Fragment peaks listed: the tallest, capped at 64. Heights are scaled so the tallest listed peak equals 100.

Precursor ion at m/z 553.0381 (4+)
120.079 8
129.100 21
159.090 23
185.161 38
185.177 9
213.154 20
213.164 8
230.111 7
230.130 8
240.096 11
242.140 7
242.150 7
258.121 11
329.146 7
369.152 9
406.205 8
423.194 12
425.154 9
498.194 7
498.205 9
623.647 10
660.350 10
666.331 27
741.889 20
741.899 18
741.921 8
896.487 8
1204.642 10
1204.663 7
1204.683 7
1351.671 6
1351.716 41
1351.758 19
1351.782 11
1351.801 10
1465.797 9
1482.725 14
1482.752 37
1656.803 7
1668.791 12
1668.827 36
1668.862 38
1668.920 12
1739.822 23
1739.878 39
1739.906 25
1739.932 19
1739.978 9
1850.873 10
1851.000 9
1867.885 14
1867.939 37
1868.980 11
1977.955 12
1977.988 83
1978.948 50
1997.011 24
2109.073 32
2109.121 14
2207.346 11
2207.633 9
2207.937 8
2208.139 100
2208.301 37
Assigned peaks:
m/z 120.079: imm. F
m/z 159.090: imm. W
m/z 185.161: a2
m/z 213.164: b2
m/z 329.146: int QEA
m/z 623.647: y14+++
m/z 666.331: y15+++
m/z 741.889: y11++
m/z 896.487: y7-NH3
m/z 1204.663: y9
m/z 1351.716: y10
m/z 1482.752: y11
m/z 1668.827: y12
m/z 1739.878: y13
m/z 1850.873: y14-H2O
m/z 1868.980: y14
m/z 1978.948: y15-H2O
m/z 1997.011: y15
Likeliest peptide: VLQEAWMFYKHTRRKES
Match confidence: 90%
Modifications: none
Chemical formula: C100H153N29O26S
Calculated mass: 2208.1262 Da
Precursor mass error: -1.3 ppm
Protein: Intermediate conductance calcium-activated potassium channel protein 4 (KCNN4, O15554)
Protein's organism: Homo sapiens
Observed mass: 2208.123 Da
Residues the ladder does not order: V1-L2, Y9-S17

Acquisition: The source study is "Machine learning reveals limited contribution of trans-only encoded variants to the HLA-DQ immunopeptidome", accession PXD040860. Species sampled: Homo sapiens. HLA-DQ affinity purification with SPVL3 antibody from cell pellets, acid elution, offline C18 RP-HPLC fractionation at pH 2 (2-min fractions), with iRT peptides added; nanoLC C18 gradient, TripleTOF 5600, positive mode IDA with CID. Sample conditions: run type: fraction series; strain: IHW09060; material: HLA-homozygous B lymphoblastoid cells; medium: RPMI with 15% fetal bovine serum and sodium pyruvate; extract: HLA-DQ-bound peptides (SPVL3 antibody affinity eluate); fraction: RP-HPLC fraction 21. These peptides were analyzed without prior protease digestion. Acquisition was done on TripleTOF 5600.